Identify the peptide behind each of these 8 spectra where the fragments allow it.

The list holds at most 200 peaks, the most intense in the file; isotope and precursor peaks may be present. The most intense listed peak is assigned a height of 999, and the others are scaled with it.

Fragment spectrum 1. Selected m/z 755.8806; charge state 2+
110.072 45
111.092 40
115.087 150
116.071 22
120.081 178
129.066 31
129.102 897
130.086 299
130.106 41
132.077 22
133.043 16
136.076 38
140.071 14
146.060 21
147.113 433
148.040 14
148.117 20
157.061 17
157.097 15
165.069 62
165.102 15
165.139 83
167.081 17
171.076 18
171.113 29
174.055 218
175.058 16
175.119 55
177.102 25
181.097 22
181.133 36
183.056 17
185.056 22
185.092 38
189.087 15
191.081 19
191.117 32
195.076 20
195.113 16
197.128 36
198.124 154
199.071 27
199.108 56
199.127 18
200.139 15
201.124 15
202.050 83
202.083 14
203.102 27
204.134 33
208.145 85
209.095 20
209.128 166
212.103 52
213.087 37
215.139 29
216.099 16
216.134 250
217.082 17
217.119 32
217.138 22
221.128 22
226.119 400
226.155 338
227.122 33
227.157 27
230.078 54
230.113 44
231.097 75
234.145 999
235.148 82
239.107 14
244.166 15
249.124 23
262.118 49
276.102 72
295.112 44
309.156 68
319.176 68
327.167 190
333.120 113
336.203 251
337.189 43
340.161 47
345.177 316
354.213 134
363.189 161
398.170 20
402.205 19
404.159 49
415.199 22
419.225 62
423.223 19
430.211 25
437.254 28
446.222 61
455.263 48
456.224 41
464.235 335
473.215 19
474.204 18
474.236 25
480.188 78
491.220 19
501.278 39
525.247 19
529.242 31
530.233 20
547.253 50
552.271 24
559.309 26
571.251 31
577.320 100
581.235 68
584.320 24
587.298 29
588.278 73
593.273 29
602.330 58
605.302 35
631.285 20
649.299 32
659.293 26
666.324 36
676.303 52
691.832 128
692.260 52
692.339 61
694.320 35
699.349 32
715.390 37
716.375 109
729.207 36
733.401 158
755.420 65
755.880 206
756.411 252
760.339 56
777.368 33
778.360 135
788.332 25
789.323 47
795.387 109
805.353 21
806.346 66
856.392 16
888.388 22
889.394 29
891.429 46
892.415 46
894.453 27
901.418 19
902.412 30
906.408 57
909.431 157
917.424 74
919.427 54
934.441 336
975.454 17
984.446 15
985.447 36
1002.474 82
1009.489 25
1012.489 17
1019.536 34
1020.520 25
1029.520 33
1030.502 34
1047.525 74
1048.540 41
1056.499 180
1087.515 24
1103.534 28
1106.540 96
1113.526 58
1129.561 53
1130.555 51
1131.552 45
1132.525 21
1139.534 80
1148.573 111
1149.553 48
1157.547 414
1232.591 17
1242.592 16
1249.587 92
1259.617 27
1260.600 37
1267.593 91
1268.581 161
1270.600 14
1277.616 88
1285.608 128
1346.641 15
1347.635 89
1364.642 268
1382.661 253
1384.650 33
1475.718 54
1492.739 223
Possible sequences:
* KPQTFNW(diox)LTESK, 90%
From protein: 2-hydroxyacyl-CoA lyase (LOC118271809, A0A9R0ELX8)
Explained peaks: 147.113 (y1); 234.145 (y2); 363.189 (y3); 464.235 (y4); 577.320 (y5); 795.387 (y6); 909.431 (y7); 1056.499 (y8); 1157.547 (y9); 1285.608 (y10); 1382.661 (y11); 691.832 (y11++); 226.155 (b2); 354.213 (b3); 455.263 (b4); 602.330 (b5); 716.375 (b6); 934.441 (b7); 1047.525 (b8); 1148.573 (b9); 1277.616 (b10); 1364.642 (b11); 129.102 (y1-H2O); 130.086 (y1-NH3); 216.134 (y2-H2O); 217.119 (y2-NH3); 345.177 (y3-H2O); 446.222 (y4-H2O); 559.309 (y5-H2O); 778.360 (y6-NH3); 891.429 (y7-H2O); 1139.534 (y9-H2O); 1267.593 (y10-H2O); 1268.581 (y10-NH3); 208.145 (b2-H2O); 209.128 (b2-NH3); 336.203 (b3-H2O); 337.189 (b3-NH3); 437.254 (b4-H2O); 584.320 (b5-H2O); 699.349 (b6-NH3); 917.424 (b7-NH3); 1029.520 (b8-H2O); 1030.502 (b8-NH3); 1259.617 (b10-H2O); 1260.600 (b10-NH3); 1346.641 (b11-H2O); 1019.536 (a8); 755.880 (p++); 189.087 (ES-CO internal); 197.128 (LT-H2O internal); 198.124 (PQ-CO internal); 199.071 (ES-H2O internal); 203.102 (TE-CO internal); 212.103 (QT-H2O internal); 213.087 (TE-H2O internal); 215.139 (LT internal); 217.082 (ES internal); 221.128 (TF-CO internal); 226.119 (PQ internal); 230.113 (QT internal); 231.097 (TE internal); 249.124 (TF internal); 262.118 (FN internal); 309.156 (PQT-H2O internal); 327.167 (PQT internal); 333.120 (NW(diox) internal); 474.236 (PQTF internal); 480.188 (FNW(diox) internal); 547.253 (NW(diox)LT internal); 581.235 (TFNW(diox) internal); 588.278 (PQTFN internal); 593.273 (FNW(diox)L internal); 806.346 (PQTFNW(diox) internal); 120.081 (imm F); 130.106 (y1-H2O isotope); 148.117 (y1 isotope); 199.127 (PQ-CO internal isotope); 217.138 (y2-H2O isotope); 227.122 (PQ internal isotope); 227.157 (b2 isotope); 235.148 (y2 isotope); 692.339 (y11++ isotope)

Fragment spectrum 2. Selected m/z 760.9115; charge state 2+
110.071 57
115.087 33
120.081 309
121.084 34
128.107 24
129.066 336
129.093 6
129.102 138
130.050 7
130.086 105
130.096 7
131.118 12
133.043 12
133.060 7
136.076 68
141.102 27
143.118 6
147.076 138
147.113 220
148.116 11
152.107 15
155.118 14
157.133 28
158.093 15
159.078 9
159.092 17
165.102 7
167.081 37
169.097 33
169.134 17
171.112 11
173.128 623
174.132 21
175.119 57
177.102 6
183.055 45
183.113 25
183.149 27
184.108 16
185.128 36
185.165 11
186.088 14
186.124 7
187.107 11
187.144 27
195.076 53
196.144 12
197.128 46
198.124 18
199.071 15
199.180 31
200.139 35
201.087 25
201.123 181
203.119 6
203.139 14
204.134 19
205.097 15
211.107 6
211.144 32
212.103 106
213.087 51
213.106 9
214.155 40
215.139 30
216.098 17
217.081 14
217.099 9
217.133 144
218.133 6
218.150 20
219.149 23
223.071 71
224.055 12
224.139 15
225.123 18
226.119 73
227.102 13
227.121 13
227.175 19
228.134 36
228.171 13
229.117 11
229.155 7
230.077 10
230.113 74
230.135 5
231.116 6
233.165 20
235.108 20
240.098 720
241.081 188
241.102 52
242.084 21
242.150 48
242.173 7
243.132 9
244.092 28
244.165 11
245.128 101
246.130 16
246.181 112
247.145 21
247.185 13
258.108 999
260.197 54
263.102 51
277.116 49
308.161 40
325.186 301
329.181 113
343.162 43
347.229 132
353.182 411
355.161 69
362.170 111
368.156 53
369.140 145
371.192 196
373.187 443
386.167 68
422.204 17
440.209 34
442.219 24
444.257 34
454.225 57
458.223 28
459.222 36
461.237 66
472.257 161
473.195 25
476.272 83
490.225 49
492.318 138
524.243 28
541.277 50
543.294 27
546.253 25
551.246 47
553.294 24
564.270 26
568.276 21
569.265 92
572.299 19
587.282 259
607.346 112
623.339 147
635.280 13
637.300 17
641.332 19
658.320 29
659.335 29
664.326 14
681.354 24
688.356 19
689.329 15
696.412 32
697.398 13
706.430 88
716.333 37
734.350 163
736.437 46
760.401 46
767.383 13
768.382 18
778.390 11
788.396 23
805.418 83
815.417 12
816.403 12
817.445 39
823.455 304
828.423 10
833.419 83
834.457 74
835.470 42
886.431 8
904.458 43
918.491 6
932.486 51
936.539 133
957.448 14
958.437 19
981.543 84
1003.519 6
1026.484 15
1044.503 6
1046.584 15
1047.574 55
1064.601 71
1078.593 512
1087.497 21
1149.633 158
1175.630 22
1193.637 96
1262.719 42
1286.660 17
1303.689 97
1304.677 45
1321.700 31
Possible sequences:
* EQIAPFQVDFVVK at M+1, 99%
Explained peaks: 147.113 (y1); 246.181 (y2); 492.318 (y4); 607.346 (y5); 981.543 (y8); 1078.593 (y9); 1149.633 (y10); 1262.719 (y11); 258.108 (b2); 371.192 (b3); 129.102 (y1-H2O); 130.086 (y1-NH3); 228.171 (y2-H2O); 229.155 (y2-NH3); 817.445 (y7-NH3); 240.098 (b2-H2O); 241.081 (b2-NH3); 353.182 (b3-H2O); 230.113 (a2); 343.162 (QVD internal); 362.170 (VDF internal); 373.187 (PFQ internal); 461.237 (VDFV internal); 472.257 (PFQV internal); 587.282 (PFQVD internal); 734.350 (PFQVDF internal); 120.081 (imm F); 121.084 (imm F isotope); 148.116 (y1 isotope); 231.116 (a2 isotope); 241.102 (b2-H2O isotope); 242.084 (b2-NH3 isotope); 247.185 (y2 isotope)

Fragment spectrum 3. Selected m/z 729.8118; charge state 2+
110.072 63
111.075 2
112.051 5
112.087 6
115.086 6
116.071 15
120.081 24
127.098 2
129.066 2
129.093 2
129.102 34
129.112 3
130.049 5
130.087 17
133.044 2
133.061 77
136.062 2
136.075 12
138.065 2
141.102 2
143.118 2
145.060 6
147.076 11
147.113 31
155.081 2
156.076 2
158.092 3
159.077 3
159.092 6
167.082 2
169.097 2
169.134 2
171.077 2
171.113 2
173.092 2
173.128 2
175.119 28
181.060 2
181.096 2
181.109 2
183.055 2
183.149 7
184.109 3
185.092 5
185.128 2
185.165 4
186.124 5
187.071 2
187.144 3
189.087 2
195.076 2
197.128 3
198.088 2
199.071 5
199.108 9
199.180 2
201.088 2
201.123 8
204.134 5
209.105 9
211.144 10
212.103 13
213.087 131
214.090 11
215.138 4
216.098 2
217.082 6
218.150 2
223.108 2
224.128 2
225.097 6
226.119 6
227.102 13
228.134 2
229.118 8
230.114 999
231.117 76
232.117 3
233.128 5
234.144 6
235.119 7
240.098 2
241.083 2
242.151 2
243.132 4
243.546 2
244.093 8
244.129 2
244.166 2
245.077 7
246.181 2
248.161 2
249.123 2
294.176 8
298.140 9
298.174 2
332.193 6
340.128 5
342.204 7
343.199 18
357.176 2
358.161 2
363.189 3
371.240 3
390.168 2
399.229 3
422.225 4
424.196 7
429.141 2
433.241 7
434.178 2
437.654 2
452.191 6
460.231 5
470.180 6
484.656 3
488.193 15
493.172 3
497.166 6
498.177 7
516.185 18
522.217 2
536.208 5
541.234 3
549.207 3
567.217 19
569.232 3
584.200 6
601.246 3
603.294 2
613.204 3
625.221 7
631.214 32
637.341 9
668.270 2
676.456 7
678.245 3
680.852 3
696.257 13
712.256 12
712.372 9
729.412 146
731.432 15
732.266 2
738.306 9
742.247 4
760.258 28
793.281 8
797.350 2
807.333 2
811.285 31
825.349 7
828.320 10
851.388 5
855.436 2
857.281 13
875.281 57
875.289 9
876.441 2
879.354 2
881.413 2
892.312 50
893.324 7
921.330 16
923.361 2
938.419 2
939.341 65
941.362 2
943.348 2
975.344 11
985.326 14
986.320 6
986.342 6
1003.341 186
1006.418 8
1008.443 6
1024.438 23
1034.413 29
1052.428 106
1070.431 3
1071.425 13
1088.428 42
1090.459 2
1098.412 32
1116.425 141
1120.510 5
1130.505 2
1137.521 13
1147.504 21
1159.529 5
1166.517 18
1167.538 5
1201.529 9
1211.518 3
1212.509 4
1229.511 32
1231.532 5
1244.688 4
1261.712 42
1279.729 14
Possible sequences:
* SGM(ox)SHDEDQLIPN, 95%
Explained peaks: 133.061 (y1); 230.114 (y2); 343.199 (y3); 1167.538 (y10); 145.060 (b2); 516.185 (b5); 631.214 (b6); 760.258 (b7); 875.281 (b8); 1003.341 (b9); 1116.425 (b10); 1229.511 (b11); 212.103 (y2-H2O); 213.087 (y2-NH3); 452.191 (b5-CH4SO); 498.177 (b5-H2O); 567.217 (b6-CH4SO); 613.204 (b6-H2O); 696.257 (b7-CH4SO); 742.247 (b7-H2O); 811.285 (b8-CH4SO); 857.281 (b8-H2O); 429.141 (b8-H2O++); 939.341 (b9-CH4SO); 985.326 (b9-H2O); 493.172 (b9-H2O++); 1052.428 (b10-CH4SO); 1098.412 (b10-H2O); 488.193 (a5); 732.266 (a7); 975.344 (a9); 1088.428 (a10); 183.149 (IP-CO internal); 211.144 (IP internal); 216.098 (DQ-CO internal); 217.082 (DE-CO internal); 225.097 (SH internal); 242.151 (QL internal); 244.093 (DQ internal); 245.077 (DE internal); 340.128 (SHD internal); 357.176 (DQL internal); 497.166 (HDED internal); 110.072 (imm H); 111.075 (imm H isotope); 214.090 (y2-NH3 isotope); 231.117 (y2 isotope)

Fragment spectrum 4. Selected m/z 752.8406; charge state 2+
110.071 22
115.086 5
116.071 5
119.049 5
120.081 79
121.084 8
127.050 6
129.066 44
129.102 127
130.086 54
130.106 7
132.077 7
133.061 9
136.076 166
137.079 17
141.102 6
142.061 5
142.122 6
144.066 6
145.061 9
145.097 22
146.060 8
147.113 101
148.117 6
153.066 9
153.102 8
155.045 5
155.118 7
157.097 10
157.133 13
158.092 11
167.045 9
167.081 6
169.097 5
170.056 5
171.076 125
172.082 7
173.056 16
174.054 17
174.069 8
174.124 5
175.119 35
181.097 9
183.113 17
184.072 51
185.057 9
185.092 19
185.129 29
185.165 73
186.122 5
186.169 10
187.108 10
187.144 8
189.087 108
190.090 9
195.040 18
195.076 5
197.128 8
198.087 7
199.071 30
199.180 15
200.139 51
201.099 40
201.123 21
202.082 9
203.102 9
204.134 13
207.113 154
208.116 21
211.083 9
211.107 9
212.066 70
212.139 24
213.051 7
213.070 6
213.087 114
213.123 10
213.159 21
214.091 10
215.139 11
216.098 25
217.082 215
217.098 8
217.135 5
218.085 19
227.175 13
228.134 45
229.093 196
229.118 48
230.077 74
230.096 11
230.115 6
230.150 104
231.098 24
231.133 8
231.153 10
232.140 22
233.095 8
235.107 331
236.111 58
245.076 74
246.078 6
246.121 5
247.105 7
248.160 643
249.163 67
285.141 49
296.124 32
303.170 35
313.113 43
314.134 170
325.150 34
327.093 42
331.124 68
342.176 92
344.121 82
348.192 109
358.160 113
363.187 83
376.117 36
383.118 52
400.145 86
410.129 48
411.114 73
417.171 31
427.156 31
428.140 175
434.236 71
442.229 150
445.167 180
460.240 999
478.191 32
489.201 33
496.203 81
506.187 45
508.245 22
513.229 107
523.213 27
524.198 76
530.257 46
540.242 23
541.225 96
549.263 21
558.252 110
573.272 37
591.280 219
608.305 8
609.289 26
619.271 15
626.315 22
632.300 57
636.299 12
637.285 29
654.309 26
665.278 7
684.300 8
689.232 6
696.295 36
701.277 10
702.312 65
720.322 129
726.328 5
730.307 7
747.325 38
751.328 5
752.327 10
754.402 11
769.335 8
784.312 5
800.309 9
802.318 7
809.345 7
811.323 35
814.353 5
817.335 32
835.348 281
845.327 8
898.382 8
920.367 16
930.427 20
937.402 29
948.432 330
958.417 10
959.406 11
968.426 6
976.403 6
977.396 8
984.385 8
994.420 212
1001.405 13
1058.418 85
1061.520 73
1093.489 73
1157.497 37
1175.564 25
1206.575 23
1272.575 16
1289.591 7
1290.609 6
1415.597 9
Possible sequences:
* YALVGW(kyn)DM(ox)DTTGR, 40%
Explained peaks: 175.119 (y1); 232.140 (y2); 434.236 (y4); 549.263 (y5); 696.295 (y6); 811.323 (y7); 1001.405 (y8); 1058.418 (y9); 1157.497 (y10); 235.107 (b2); 348.192 (b3); 158.092 (y1-NH3); 632.300 (y6-CH4SO); 747.325 (y7-CH4SO); 937.402 (y8-CH4SO); 994.420 (y9-CH4SO); 1093.489 (y10-CH4SO); 1206.575 (y11-CH4SO); 217.098 (b2-H2O); 207.113 (a2); 136.076 (imm Y); 137.079 (imm Y isotope); 208.116 (a2 isotope); 236.111 (b2 isotope)

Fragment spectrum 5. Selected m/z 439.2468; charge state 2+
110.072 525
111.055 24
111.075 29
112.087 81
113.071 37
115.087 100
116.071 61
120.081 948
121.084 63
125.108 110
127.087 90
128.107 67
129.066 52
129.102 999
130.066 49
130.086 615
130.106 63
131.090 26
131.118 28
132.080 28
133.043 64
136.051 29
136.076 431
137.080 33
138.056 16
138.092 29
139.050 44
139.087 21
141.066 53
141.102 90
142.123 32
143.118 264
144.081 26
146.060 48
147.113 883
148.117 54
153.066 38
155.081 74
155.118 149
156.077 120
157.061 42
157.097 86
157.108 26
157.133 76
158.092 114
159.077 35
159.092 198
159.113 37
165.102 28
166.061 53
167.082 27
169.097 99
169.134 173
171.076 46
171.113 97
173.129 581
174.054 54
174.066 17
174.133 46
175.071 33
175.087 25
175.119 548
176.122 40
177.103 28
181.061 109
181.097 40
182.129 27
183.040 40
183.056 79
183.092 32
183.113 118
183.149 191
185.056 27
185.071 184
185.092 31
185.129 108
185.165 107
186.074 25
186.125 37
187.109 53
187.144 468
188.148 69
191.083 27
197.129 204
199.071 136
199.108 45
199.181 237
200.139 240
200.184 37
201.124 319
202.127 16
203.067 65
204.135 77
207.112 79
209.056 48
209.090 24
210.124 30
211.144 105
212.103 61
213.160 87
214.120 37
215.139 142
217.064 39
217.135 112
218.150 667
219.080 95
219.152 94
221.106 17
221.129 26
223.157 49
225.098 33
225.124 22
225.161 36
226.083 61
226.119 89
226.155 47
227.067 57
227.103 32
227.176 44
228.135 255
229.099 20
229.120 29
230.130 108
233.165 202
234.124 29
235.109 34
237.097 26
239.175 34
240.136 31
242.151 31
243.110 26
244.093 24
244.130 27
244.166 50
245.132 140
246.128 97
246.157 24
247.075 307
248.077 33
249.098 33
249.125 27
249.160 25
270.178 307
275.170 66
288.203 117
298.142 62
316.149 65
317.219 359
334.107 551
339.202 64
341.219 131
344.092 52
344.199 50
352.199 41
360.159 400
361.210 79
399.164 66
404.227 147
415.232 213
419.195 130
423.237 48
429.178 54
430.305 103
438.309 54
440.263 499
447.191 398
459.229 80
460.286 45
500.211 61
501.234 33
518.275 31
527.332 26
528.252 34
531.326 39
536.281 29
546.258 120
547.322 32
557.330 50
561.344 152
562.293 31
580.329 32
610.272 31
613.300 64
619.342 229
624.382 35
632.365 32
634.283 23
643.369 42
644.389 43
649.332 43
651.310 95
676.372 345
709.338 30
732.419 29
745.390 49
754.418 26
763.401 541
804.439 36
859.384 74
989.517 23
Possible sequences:
* LSDMLVAK at M+1, 99%
Explained peaks: 147.113 (y1); 218.150 (y2); 317.219 (y3); 430.305 (y4); 561.344 (y5); 676.372 (y6); 763.401 (y7); 201.124 (b2); 316.149 (b3); 447.191 (b4); 129.102 (y1-H2O); 130.086 (y1-NH3); 200.139 (y2-H2O); 745.390 (y7-H2O); 183.113 (b2-H2O); 298.142 (b3-H2O); 429.178 (b4-H2O); 173.129 (a2); 419.195 (a4); 334.107 (SDM internal); 344.199 (MLV internal); 360.159 (DML internal); 459.229 (DMLV internal); 130.106 (y1-H2O isotope); 131.090 (y1-NH3 isotope); 148.117 (y1 isotope); 174.133 (a2 isotope); 202.127 (b2 isotope); 219.152 (y2 isotope)

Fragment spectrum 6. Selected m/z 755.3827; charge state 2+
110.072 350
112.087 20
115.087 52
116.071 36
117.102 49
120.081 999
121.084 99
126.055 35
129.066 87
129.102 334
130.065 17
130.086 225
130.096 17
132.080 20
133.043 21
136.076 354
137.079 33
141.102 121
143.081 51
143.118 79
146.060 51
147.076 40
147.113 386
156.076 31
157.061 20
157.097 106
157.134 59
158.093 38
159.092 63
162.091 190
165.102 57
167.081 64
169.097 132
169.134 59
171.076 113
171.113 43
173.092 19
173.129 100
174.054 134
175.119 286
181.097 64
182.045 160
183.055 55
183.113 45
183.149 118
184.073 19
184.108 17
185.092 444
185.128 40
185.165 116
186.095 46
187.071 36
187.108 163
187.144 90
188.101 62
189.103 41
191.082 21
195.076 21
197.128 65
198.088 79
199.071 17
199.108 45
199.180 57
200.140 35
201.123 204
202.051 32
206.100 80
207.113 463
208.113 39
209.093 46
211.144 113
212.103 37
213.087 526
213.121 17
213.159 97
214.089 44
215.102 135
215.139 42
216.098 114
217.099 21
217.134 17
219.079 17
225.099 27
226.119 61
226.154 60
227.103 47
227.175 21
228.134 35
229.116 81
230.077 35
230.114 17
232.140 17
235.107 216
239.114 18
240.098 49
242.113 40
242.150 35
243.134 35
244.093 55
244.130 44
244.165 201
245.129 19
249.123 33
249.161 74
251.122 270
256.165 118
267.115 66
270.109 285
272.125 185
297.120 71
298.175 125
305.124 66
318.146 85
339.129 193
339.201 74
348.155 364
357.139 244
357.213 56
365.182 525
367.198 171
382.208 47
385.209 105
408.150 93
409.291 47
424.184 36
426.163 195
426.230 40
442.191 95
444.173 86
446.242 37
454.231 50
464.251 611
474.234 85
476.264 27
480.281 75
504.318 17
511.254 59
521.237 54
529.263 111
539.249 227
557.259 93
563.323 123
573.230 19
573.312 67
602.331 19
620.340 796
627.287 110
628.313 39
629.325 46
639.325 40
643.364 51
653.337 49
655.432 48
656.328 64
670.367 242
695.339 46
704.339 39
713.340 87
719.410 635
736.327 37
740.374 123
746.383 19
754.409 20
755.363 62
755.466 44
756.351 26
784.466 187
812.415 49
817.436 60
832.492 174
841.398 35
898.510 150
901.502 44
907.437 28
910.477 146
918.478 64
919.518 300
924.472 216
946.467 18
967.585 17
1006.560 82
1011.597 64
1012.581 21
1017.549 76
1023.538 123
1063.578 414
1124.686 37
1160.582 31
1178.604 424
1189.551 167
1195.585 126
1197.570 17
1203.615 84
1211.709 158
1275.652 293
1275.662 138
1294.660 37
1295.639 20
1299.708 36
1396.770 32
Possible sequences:
* FSPDGSSIVGVVW(diox)K, 90%
Explained peaks: 147.113 (y1); 365.182 (y2); 464.251 (y3); 563.323 (y4); 620.340 (y5); 719.410 (y6); 832.492 (y7); 919.518 (y8); 1006.560 (y9); 1063.578 (y10); 1178.604 (y11); 1275.662 (y12); 235.107 (b2); 129.102 (y1-H2O); 130.086 (y1-NH3); 348.155 (y2-NH3); 446.242 (y3-H2O); 629.325 (y12-H2O++); 573.230 (b6-H2O); 207.113 (a2); 746.383 (p-H2O++); 256.165 (VGV internal); 270.109 (PDG internal); 357.139 (SPDG internal); 357.213 (SIVG internal); 444.173 (PDGSS internal); 474.234 (GVVW(diox) internal); 557.259 (PDGSSI internal); 120.081 (imm F); 159.092 (imm W); 121.084 (imm F isotope)

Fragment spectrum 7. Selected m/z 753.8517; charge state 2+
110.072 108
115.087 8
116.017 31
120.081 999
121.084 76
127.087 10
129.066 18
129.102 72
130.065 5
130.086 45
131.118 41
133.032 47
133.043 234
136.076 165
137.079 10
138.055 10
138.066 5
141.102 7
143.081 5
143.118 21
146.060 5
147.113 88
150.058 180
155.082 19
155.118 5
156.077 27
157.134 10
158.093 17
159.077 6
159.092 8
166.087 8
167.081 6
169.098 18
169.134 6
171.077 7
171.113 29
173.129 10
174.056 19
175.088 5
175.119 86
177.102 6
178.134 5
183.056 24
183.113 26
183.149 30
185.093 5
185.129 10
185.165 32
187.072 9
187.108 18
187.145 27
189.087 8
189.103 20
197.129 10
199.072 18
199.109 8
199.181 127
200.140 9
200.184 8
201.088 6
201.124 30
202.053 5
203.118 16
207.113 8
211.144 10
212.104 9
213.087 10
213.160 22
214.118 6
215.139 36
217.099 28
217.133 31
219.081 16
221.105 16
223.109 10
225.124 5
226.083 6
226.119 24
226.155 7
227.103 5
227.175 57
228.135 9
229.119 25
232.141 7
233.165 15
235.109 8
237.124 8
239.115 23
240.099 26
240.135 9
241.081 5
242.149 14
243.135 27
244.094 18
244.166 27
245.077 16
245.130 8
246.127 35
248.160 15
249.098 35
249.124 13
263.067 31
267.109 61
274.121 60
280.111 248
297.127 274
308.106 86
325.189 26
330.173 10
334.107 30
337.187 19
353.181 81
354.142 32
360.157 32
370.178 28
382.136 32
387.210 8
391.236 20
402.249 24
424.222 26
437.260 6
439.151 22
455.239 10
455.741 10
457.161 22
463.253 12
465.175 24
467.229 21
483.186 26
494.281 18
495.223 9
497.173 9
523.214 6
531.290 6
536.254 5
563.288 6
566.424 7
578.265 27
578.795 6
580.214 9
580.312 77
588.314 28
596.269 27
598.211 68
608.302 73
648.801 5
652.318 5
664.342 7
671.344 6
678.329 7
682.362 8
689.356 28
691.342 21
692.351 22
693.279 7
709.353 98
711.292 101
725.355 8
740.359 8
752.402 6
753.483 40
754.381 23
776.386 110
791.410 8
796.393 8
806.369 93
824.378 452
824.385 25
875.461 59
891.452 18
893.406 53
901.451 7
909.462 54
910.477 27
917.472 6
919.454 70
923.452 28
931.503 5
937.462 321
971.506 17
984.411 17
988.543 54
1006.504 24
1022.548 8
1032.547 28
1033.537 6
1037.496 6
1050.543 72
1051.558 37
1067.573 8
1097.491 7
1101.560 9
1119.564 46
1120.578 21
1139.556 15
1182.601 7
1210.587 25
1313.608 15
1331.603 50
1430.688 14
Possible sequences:
* IIDEHTDILC(cam)FM, 99%
Explained peaks: 150.058 (y1); 297.127 (y2); 457.161 (y3); 227.175 (b2); 608.302 (b5); 709.353 (b6); 824.378 (b7); 937.462 (b8); 1050.543 (b9); 1210.587 (b10); 691.342 (b6-H2O); 806.369 (b7-H2O); 919.454 (b8-H2O); 1032.547 (b9-H2O); 199.181 (a2); 580.312 (a5); 909.462 (a8); 1022.548 (a9); 201.124 (ID-CO internal); 221.105 (HT-H2O internal); 229.119 (ID internal); 239.115 (HT internal); 245.077 (DE internal); 246.127 (LC(cam)-CO internal); 249.098 (EH-H2O internal); 267.109 (EH internal); 274.121 (LC(cam) internal); 280.111 (C(cam)F-CO internal); 308.106 (C(cam)F internal); 354.142 (HTD internal); 382.136 (DEH internal); 483.186 (DEHT internal); 495.223 (IDEH internal); 110.072 (imm H); 120.081 (imm F); 133.043 (imm C(cam)); 121.084 (imm F isotope); 200.184 (a2 isotope)

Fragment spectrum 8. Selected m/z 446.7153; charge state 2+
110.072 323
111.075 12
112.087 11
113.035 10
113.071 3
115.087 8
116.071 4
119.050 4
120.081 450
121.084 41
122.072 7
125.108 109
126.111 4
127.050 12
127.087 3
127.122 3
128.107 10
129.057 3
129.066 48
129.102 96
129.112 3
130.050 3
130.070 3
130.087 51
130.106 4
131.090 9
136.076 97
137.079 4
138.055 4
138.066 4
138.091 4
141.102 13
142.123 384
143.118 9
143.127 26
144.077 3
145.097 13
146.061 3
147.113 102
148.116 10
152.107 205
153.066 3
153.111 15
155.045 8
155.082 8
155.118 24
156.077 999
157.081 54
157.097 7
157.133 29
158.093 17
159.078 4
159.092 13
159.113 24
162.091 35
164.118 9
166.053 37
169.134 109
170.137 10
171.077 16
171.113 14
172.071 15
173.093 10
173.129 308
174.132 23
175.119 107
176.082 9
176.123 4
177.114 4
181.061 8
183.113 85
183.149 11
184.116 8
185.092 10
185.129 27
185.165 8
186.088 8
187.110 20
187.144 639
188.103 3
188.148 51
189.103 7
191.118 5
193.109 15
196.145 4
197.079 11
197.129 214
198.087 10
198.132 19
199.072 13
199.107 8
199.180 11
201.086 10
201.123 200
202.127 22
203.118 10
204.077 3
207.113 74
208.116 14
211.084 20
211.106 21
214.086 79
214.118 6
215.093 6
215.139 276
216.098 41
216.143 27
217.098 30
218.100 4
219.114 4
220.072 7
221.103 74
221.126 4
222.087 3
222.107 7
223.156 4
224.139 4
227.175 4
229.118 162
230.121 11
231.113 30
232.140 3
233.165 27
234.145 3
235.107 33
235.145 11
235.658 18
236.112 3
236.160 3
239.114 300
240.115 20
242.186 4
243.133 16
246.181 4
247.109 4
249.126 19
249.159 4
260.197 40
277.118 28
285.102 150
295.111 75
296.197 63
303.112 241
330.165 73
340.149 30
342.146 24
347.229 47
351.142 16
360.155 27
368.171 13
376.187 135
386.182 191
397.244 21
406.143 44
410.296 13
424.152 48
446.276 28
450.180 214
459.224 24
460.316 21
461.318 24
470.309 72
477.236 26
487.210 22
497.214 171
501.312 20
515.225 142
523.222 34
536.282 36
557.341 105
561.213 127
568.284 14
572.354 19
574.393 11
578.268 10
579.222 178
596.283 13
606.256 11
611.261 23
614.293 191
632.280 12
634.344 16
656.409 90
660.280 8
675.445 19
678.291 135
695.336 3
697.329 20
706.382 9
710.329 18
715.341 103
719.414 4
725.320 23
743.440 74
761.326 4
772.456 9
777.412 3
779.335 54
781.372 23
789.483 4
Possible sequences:
* LTVEFM(ox)H, 99%
Explained peaks: 156.077 (y1); 303.112 (y2); 450.180 (y3); 579.222 (y4); 678.291 (y5); 779.335 (y6); 215.139 (b2); 138.066 (y1-H2O); 239.114 (y2-CH4SO); 285.102 (y2-H2O); 386.182 (y3-CH4SO); 515.225 (y4-CH4SO); 561.213 (y4-H2O); 614.293 (y5-CH4SO); 660.280 (y5-H2O); 715.341 (y6-CH4SO); 761.326 (y6-H2O); 197.129 (b2-H2O); 296.197 (b3-H2O); 187.144 (a2); 173.129 (TV-CO internal); 183.113 (TV-H2O internal); 201.123 (TV internal); 211.106 (VE-H2O internal); 229.118 (VE internal); 277.118 (EF internal); 295.111 (FM(ox) internal); 330.165 (TVE internal); 376.187 (VEF internal); 406.143 (EFM(ox)-H2O internal); 424.152 (EFM(ox) internal); 477.236 (TVEF internal); 523.222 (VEFM(ox) internal); 110.072 (imm H); 120.081 (imm F); 111.075 (imm H isotope); 121.084 (imm F isotope); 157.081 (y1 isotope); 174.132 (TV-CO internal isotope); 184.116 (TV-H2O internal isotope); 188.148 (a2 isotope); 198.132 (b2-H2O isotope); 202.127 (TV internal isotope); 216.143 (b2 isotope); 230.121 (VE internal isotope); 240.115 (y2-CH4SO isotope)

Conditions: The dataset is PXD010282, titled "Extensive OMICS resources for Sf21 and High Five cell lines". The study's record names Spodoptera frugiperda and Trichoplusia ni. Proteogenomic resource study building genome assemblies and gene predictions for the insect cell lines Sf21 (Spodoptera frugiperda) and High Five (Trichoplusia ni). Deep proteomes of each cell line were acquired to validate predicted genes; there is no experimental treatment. The protease here was trypsin. Peaks come from MaxQuant's processed lists, in which most multiply charged fragments are given as 1+.